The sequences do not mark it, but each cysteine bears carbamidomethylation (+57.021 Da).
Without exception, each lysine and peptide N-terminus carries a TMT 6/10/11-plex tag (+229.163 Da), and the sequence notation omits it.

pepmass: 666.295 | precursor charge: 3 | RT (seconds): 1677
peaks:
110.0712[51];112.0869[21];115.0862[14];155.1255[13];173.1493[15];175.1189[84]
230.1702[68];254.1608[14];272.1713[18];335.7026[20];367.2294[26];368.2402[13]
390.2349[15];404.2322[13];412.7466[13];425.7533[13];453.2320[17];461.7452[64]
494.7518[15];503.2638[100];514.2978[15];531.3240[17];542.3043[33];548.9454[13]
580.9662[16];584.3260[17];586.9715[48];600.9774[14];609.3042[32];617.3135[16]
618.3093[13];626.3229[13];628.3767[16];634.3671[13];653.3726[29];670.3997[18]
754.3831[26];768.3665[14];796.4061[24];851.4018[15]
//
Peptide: HFRHDT(ph)PDSS(ph)PRR [70%] / HFRHDT(ph)PDS(ph)SPRR [30%]
Taxon: Homo sapiens
Ions assigned (first sequence):
ion	m/z
y1	175.1189
b1	367.2294
b2	514.2978
b3	670.3997
b3²⁺	335.7026
b4²⁺	404.2322
b5²⁺	461.7452
y5-H3PO4	584.3260
y7-H3PO4	796.4061
b3-NH3	653.3726
b5-NH3²⁺	453.2320
b6-H3PO4²⁺	503.2638
b8-H3PO4²⁺	609.3042
internal PR	254.1608
H immonium	110.0712
R-NH3 immonium	112.0869
tag ion	230.1702

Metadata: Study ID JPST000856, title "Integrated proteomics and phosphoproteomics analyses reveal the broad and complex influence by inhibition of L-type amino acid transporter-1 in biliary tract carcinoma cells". Sample: Homo sapiens. Experimental condition: strain: HuCCT1; material: biliary tract cancer cells; extract: IMAC phosphopeptide enrichment. Digestion of the proteins employed trypsin. Acquired on Q Exactive.